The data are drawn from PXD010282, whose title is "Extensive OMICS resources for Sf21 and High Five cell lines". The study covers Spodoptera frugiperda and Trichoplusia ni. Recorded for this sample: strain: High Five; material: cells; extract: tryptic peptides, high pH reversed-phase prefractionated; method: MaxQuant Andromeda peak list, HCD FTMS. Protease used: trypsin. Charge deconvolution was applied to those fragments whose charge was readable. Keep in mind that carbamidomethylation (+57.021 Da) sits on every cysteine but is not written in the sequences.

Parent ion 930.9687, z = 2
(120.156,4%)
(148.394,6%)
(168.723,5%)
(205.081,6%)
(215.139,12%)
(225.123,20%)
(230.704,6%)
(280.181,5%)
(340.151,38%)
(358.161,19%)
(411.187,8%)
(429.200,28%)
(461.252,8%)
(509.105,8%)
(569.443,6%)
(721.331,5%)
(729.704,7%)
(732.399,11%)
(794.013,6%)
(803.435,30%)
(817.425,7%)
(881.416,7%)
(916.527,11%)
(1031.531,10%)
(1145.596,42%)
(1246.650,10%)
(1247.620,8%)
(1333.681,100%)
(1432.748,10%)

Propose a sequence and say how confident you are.
EIDAVSTNDIASALSGAAR - 0.99

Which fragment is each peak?
y14 1333.681
y12 1145.596
b3-H2O 340.151
y9 803.435
b4 429.200
b2-H2O 225.123
b3 358.161
a2 215.139
y8 732.399
y10 916.527
y13 1246.650
y15 1432.748
y11 1031.531
y5 461.252
b4-H2O 411.187

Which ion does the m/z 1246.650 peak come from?
m/z: 1246.650 | Ion: y13 | Description: the last 13 residues (TNDIASALSGAAR), charge 1+

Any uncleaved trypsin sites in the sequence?
No.